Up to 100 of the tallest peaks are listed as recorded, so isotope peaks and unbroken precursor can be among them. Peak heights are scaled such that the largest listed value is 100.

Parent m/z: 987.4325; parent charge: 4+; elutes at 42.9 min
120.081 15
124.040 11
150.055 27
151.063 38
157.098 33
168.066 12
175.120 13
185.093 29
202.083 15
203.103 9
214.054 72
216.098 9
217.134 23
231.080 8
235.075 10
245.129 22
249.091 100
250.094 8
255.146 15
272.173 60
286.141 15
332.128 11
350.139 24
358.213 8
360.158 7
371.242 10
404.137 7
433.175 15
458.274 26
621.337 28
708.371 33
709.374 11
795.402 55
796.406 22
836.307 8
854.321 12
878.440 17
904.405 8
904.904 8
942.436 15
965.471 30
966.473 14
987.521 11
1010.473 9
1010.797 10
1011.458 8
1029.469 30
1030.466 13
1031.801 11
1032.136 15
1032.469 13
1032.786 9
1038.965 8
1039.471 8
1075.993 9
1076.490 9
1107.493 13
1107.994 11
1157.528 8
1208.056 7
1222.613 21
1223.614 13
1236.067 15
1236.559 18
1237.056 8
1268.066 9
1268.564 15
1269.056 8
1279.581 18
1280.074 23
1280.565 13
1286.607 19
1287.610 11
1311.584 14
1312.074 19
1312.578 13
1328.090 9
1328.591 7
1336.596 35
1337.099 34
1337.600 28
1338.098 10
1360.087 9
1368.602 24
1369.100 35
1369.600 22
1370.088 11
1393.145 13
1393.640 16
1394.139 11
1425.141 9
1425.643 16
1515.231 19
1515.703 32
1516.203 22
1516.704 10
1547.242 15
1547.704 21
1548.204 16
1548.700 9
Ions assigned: 120.08 is Imm-F; 175.12 is y_1; 185.09 is b_2-CH4SO; 202.08 is internal-NS; 203.10 is internal-TT; 216.10 is internal-TN; 217.13 is internal-PF-CO; 231.08 is b_2-H2O; 235.08 is internal-SM(ox); 245.13 is internal-PF; 249.09 is b_2; 250.09 is b_2 iso1; 255.15 is y_2-NH3; 272.17 is y_2; 286.14 is b_3-CH4SO; 332.13 is b_3-H2O; 350.14 is b_3; 358.21 is internal-PFL; 360.16 is internal-DPF; 371.24 is y_3; 433.18 is b_4-H2O; 458.27 is y_4; 621.34 is y_5; 708.37 is y_6; 709.37 is y_6 iso1; 795.40 is y_7; 796.41 is y_7 iso1; 836.31 is b_8-H2O; 854.32 is b_8; 878.44 is y_8-CH4SO; 942.44 is y_8; 965.47 is y_9-CH4SO; 966.47 is y_9-CH4SO iso1; 1029.47 is y_9; 1030.47 is y_9 iso1; 1038.97 is y_19^2; 1039.47 is y_19^2 iso1; 1107.49 is y_20^2; 1107.99 is y_20^2 iso1; 1222.61 is y_12-CH4SO; 1223.61 is y_12-CH4SO iso1; 1236.07 is y_23-CH4SO^2; 1236.56 is y_23-CH4SO^2 iso1; 1237.06 is y_23-CH4SO^2 iso2; 1268.07 is y_23^2; 1268.56 is y_23^2 iso1; 1269.06 is y_23^2 iso2; 1279.58 is y_24-CH4SO^2; 1280.07 is y_24-CH4SO^2 iso1; 1280.57 is y_24-CH4SO^2 iso2; 1286.61 is y_12; 1287.61 is y_12 iso1; 1311.58 is y_24^2; 1336.60 is y_25-CH4SO^2; 1337.10 is y_25-CH4SO^2 iso1; 1337.60 is y_25-CH4SO^2 iso2; 1338.10 is y_25-CH4SO^2 iso3; 1368.60 is y_25^2; 1369.10 is y_25^2 iso1; 1369.60 is y_25^2 iso2; 1393.15 is y_26-CH4SO^2; 1393.64 is y_26-CH4SO^2 iso1; 1394.14 is y_26-CH4SO^2 iso2; 1425.14 is y_26^2; 1425.64 is y_26^2 iso1
Peptide matches: {"TM(ox)TTNSSDPFLNSGTYHSRDESTDSGLSM(ox)SSYSVPR": "99%"}
Formula: C161H248N46O66S2
Explained intensity: 69%
Backbone bonds with an ion: 19 of 35
Neutral mass: 3945.701 Da

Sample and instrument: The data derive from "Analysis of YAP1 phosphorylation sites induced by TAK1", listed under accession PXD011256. Source species: Homo sapiens. Recorded for this sample: strain: HEK293T; material: cells; genotype: Flag-YAP with HA-TAK1 kinase-dead overexpression; extract: anti-Flag immunoprecipitate (YAP). Protease used: trypsin. Note that the data were acquired on LTQ Orbitrap Elite with HCD fragmentation.